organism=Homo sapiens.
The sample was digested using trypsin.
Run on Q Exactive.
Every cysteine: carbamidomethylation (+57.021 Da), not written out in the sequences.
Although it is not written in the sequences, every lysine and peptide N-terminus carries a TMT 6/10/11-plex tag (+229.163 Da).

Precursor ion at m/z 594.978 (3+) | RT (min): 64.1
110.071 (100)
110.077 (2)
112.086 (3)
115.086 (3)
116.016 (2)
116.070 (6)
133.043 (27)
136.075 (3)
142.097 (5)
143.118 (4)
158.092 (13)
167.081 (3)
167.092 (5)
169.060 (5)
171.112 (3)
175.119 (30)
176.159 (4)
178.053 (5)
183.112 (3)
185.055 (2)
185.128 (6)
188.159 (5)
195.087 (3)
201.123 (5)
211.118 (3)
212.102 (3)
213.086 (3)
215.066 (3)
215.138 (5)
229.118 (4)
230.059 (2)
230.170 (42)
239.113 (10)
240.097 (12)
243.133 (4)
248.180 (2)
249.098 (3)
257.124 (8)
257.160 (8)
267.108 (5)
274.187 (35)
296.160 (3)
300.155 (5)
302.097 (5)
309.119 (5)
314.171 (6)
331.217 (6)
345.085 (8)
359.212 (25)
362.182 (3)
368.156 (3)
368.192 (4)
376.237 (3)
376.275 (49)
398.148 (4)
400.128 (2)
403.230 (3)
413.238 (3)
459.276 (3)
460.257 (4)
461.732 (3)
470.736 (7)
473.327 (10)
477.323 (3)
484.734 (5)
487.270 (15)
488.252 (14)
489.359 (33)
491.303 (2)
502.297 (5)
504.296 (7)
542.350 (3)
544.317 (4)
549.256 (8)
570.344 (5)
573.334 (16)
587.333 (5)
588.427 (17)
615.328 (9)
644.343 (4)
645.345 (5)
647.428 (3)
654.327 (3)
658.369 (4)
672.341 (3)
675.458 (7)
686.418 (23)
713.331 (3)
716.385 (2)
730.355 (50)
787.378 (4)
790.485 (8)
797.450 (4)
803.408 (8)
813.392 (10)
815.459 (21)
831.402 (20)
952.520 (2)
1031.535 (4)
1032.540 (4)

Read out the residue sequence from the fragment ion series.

Neutral mass 1781.912 Da (precursor m/z 594.978, 3+).

Here is the y series, read from the C-terminus and starting from water plus a proton (19.018):
y1 175.119: +156.101 = R
y2 274.187: +99.068 = V
y3 403.230: +129.043 = E
y4 502.297: +99.067 = V
y5 573.334: +71.037 = A
y6 686.418: +113.084 = L/I
y7 815.459: +129.041 = E
y8 952.520: +137.061 = H
Last y -> MH+ (whole peptide): 830.40 = a gap, left open

Take a proton (1.007) as the start and read the b series from the N-terminus:
b1 359.212: +358.205 = E with the terminal +229.16
b2 487.270: +128.058 = Q
b3 615.328: +128.058 = Q
b4 730.355: +115.027 = D
b5 831.402: +101.047 = T

The matched sequence, EQQDTHELAVEVR, has a theoretical mass of 1781.911 Da. The mass differences alone cannot distinguish L from I.

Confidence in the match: near certain, 99%
Assigned peaks:
110.071	imm H
730.355	b4
230.170	whole tag
274.187	y2
175.119	y1
359.212	b1
686.418	y6
815.459	y7
831.402	b5
573.334	y5
487.270	b2
158.092	y1-NH3
813.392	b5-H2O
239.113	internal-TH
615.328	b3
549.256	b7^2
257.124	internal-QQ
257.160	y2-NH3
803.408	a5
331.217	a1
314.171	internal-ELA
185.128	internal-LA
267.108	internal-HE
484.734	b6^2
201.123	internal-VE-CO
215.138	internal-EL-CO
300.155	internal-AVE
587.333	a3
502.297	y4
797.450	y7-H2O
229.118	internal-VE
243.133	internal-EL
143.118	internal-AV-CO
171.112	internal-AV
403.230	y3
296.160	internal-ELA-H2O
368.156	internal-THE
459.276	a2
713.331	b4-NH3
211.118	internal-TH-CO
413.238	internal-ELAV
112.086	imm R-NH3
249.098	internal-HE-H2O
952.520	y8